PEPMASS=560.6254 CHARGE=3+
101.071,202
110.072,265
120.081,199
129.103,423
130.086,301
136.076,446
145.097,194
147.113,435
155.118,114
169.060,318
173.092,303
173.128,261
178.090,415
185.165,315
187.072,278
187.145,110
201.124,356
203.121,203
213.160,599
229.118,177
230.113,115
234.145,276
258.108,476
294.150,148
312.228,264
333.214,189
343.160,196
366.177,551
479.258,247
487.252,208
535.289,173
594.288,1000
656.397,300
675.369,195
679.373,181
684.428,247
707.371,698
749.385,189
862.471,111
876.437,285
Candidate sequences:
1) DIHLDLPSNN[+0.9840]NLVSK (confidence 0.50)
2) DIHLDLPSNNN[+0.9840]LVSK (confidence 0.45)
The site of the modification is ambiguous.
Source protein: Protein SON (SON, P18583)
Location: 1663-1677
Organism: Homo sapiens
Observed mass: 1678.854 Da
Ion assignments (first sequence): 110.072 immonium H, 129.103 y1-H2O+, 130.086 y1-NH3+, 147.113 y1+, 185.165 internal LV-CO, 201.124 a2+, 213.160 internal LV, 229.118 b2+, 234.145 y2+, 333.214 y3+, 343.160 internal N[+0.9840]NL, 366.177 b3+, 479.258 b4+, 487.252 y9++, 594.288 b5+, 675.369 y6+, 679.373 a6+, 707.371 b6+, 876.437 y8+

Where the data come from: This one is from Homo sapiens. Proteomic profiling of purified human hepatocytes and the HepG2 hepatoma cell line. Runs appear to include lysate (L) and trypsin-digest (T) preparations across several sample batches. Sample conditions: method: Q Exactive, LC-MS/MS. Proteolytic enzyme: trypsin. The technique used to fragment the peptides was HCD.